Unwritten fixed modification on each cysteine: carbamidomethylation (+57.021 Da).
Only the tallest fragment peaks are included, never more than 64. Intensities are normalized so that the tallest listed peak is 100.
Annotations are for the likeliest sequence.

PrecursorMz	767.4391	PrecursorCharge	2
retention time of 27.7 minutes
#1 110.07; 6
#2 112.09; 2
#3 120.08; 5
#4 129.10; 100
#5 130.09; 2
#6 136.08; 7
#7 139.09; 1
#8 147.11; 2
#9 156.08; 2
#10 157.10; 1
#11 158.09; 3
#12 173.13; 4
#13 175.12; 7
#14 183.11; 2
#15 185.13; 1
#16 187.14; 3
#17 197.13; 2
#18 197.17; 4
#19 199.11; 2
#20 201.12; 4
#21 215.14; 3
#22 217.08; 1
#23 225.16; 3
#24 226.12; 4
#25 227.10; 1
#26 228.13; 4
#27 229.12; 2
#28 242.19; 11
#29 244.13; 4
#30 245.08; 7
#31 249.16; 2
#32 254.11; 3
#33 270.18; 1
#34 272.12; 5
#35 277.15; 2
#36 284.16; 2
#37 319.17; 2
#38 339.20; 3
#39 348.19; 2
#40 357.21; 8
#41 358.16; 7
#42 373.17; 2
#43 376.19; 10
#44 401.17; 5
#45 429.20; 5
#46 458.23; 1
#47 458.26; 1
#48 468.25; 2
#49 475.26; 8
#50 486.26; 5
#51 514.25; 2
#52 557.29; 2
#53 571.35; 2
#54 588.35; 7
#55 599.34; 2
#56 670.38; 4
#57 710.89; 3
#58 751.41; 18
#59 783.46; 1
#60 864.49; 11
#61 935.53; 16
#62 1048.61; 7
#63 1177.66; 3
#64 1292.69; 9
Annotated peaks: 175.12 [y1]; 319.17 [y3]; 376.19 [y4]; 475.26 [y5]; 588.35 [y6]; 751.41 [y7]; 864.49 [y8]; 935.53 [y9]; 1048.61 [y10]; 1177.66 [y11]; 1292.69 [y12]; 710.89 [y13++]; 242.19 [b2]; 357.21 [b3]; 486.26 [b4]; 599.34 [b5]; 670.38 [b6]; 783.46 [b7]; 158.09 [y1-NH3]; 458.23 [y5-NH3]; 225.16 [b2-NH3]; 339.20 [b3-H2O]; 468.25 [b4-H2O]; 458.26 [a4]; 571.35 [a5]; 129.10 [internal VG-CO]; 157.10 [internal VG]; 185.13 [internal LA]; 217.08 [internal DE-CO]; 244.13 [internal KD]; 245.08 [internal DE]; 249.16 [internal IY-CO]; 270.18 [internal IVG]; 277.15 [internal IY]; 348.19 [internal AIY]; 358.16 [internal DEL]; 373.17 [internal KDE]; 429.20 [internal DELA]; 112.09 [R-NH3 immonium]; 136.08 [Y immonium]
Assignment: LKDELAIYIVGSGR [0.99]
Monoisotopic mass: 1532.8562 Da; Error: +4.8 ppm; Intensity explained: 80%; Backbone bonds with an ion: 12 of 13; Measured neutral mass: 1532.864 Da; Order not shown by the fragments: S12-G13

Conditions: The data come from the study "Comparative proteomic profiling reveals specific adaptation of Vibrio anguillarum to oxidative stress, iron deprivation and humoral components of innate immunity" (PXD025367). The material is from Vibrio anguillarum. Cultures in LB with 2% salt (LBs20) at 25°C harvested at several OD600 values or grown in M9va with salmon serum; pellet and secretome separated, bead homogenization, TCA precipitation, trypsin digestion, nanoLC-MS/MS on Ultimate 3000 with Q Exactive. The proteins underwent trypsin digestion. Fragmentation: HCD; instrument: Q Exactive.